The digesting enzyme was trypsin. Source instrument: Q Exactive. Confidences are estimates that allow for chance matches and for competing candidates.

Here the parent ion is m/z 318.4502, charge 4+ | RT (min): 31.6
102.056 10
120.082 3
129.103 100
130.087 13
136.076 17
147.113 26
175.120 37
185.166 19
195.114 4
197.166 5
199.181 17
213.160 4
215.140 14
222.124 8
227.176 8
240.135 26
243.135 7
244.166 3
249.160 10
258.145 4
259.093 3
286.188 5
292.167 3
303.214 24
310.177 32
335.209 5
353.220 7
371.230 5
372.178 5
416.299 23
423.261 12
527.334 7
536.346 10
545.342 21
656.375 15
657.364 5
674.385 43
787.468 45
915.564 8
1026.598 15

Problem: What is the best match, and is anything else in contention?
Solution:
1. LIEKIEEIKR | 99%

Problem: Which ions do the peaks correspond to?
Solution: 175.12 (y1 +R), 303.21 (y2 +K), 416.30 (y3 +I), 545.34 (y4 +E), 674.39 (y5 +E), 787.47 (y6 +I), 915.56 (y7 +K), 227.18 (b2 +LI), 286.19 (y2-NH3), 527.33 (y4-H2O), 656.38 (y5-H2O), 657.36 (y5-NH3), 1026.60 (y8-H2O), 199.18 (a2), 215.14 (internal IE-CO), 240.14 (internal EK-H2O), 243.14 (internal IE), 258.15 (internal EK), 259.09 (internal EE), 353.22 (internal IEK-H2O), 371.23 (internal IEK), 372.18 (internal IEE), 102.06 (immonium E)

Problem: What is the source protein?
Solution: Aldehyde-alcohol dehydrogenase (adhE, A0A0B7H3C5, Treponema phagedenis), residues 793 to 802.

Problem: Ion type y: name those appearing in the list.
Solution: y1, y2, y3, y4, y5, y6 and y7.

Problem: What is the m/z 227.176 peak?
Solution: m/z 227.176 is due to b2, that is, the first 2 residues (LI), charge 1+.